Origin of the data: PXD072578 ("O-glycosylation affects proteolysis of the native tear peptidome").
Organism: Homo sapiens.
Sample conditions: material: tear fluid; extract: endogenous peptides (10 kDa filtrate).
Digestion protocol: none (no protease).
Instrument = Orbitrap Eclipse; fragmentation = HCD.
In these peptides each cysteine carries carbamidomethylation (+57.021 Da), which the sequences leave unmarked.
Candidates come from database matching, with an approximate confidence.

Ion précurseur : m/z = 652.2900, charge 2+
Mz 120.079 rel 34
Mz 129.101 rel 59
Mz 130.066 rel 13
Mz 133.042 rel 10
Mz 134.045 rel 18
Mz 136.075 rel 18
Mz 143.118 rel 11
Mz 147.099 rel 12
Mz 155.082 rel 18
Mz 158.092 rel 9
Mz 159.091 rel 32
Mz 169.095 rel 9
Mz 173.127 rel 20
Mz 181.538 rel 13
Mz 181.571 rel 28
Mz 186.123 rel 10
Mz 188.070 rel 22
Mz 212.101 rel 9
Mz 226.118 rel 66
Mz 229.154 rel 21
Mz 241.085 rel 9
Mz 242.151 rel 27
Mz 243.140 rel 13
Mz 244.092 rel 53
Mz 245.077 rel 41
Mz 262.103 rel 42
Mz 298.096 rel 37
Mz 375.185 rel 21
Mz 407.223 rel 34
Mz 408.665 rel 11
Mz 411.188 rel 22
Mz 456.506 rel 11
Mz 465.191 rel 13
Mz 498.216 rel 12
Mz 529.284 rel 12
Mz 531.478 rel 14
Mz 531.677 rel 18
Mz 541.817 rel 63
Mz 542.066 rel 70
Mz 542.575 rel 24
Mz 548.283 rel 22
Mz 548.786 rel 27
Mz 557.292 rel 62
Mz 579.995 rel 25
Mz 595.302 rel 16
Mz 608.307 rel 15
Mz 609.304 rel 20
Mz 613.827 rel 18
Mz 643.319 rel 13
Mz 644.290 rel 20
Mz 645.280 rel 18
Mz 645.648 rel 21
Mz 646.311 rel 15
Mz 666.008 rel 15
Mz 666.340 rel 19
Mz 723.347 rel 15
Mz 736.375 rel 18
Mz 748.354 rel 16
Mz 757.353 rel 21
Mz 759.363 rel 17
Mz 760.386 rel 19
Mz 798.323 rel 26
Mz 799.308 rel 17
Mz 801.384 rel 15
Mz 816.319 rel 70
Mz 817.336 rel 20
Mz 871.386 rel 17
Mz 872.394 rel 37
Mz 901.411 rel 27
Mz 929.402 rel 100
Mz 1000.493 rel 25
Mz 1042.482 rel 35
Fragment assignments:
134.045	y(1)
262.103	y(2)
375.185	y(3)
298.096	b(2)
411.188	b(3)
498.216	b(4)
816.319	b(7)
408.665	b(7)^2+
929.402	b(8)
1042.482	b(9)
244.092	y(2)-H2O
245.077	y(2)-NH3
133.042	a(1)
901.411	a(8)
Best match: CHLSCSALLQD (0.99)
Modifications: only the fixed ones
Molecular formula: C52H86N16O19S2
Mass error: -3.2 ppm
Intensity explained: 28%
Cleavages seen: 7 of 10
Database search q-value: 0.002
Residues the ladder does not order: C1-H2, C5-A7